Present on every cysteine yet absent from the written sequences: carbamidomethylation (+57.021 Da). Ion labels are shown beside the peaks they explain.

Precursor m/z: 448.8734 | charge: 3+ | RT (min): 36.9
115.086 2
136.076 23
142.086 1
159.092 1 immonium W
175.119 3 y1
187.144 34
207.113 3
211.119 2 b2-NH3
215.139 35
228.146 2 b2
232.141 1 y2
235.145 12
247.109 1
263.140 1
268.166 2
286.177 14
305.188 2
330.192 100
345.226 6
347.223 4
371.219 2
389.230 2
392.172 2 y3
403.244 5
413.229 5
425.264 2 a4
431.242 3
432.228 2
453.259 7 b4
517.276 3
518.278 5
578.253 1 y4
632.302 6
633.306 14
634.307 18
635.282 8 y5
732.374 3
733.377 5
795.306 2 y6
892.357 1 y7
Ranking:
* ARPQPCGWCGR (strong)
Chemical formula: C55H85N21O15S2; Matched intensity: 10%; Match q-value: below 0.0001; Precursor neutral mass: 1343.598 Da; Order taken from the database: A1-R2, P3-Q4

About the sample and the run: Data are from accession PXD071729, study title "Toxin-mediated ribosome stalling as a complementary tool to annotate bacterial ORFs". The sample under study is from Mycobacterium tuberculosis H37Rv. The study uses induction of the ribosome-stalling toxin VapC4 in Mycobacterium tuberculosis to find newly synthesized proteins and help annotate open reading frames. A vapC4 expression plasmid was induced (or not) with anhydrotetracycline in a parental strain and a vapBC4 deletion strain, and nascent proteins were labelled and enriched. The protein sample was treated with trypsin for digestion. The data come from Orbitrap Eclipse.